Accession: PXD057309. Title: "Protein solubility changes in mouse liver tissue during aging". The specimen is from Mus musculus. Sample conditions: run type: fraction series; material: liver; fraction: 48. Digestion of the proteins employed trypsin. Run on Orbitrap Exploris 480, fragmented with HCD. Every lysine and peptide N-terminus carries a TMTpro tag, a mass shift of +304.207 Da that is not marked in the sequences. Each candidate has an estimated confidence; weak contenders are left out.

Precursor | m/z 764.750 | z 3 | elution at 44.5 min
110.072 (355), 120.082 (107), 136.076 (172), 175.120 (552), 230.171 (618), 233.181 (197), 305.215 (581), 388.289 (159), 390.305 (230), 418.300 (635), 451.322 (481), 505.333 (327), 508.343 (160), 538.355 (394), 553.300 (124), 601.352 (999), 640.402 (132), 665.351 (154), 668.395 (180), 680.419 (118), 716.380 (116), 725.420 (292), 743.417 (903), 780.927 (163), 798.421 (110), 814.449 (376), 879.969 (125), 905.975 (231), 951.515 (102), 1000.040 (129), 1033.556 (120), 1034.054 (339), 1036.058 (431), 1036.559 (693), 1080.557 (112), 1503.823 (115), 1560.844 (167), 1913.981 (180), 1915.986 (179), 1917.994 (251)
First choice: LSYGPEEKDMIVM(+15.99)R, probability 0.90; or LSYGPEEKDM(+15.99)IVMR, probability 0.10
Intensity explained: 53%; Bonds covered: 9 of 13; Species: Mus musculus; Measured neutral mass: 2291.228 Da; Residues whose order the peaks leave open: P5-E6, K8-D9, I11-M13
Marked peaks (top candidate):
ion	m/z
y1	175.120
y5	665.351
b1	418.300
b2	505.333
b3	668.395
b4	725.420
b6	951.515
b7	1080.557
b9++	814.449
b10++	879.969
y5-CH4SO	601.352
y6-CH4SO	716.380
y10-CH4SO	1503.823
y11-CH4SO	1560.844
a1	390.305
a3	640.402
precursor-CH4SO+++	743.417
imm Y	136.076
cleaved tag	305.215